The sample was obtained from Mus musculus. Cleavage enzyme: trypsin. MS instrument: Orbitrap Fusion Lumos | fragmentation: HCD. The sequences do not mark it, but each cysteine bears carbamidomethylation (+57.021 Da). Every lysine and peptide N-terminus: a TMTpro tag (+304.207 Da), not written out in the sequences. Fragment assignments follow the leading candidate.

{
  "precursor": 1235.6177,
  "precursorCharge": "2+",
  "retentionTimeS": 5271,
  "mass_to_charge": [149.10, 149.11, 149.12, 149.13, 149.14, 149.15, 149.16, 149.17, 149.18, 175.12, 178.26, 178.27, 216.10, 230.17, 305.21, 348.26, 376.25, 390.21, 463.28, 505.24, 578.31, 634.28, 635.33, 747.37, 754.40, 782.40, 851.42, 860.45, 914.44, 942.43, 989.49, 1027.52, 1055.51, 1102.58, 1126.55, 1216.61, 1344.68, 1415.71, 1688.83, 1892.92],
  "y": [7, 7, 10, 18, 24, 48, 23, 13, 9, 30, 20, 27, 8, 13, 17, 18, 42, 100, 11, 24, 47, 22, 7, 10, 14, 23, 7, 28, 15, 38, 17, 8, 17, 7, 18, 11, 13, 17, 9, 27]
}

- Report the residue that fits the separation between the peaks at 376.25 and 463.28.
  The match is serine (S): gap 87.03, residue mass 87.03.

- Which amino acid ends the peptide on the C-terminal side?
  Arginine, R.

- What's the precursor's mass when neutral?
  2469.221 Da, calculated as (m/z − 1.00728) × 2.

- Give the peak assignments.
  175.12 → y1
390.21 → y3
505.24 → y4
634.28 → y5
747.37 → y6
860.45 → y7
989.49 → y8
1102.58 → y9
1216.61 → y10
1344.68 → y11
1415.71 → y12
1688.83 → y14
1892.92 → y16
376.25 → b1
463.28 → b2
578.31 → b3
635.33 → b4
782.40 → b5
942.43 → b6
1055.51 → b7
1126.55 → b8
348.26 → a1
754.40 → a5
914.44 → a6
1027.52 → a7
216.10 → int. SQ
305.21 → intact tag

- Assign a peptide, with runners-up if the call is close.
  ASDGFCIAQNIELIEDSQR
Estimated confidence: 99%

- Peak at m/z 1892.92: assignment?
  m/z 1892.92 is assigned as y16, that is, the last 16 residues (GFCIAQNIELIEDSQR), charge 1+.

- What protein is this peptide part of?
  Lymphocyte antigen 6C1 (Ly6c1, P0CW02), residues 48 to 66; number of other genes with the same peptide: 1.

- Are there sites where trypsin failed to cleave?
  None.

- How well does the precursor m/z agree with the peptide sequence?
  Calculated m/z: 1235.6138; error: +3.2 ppm.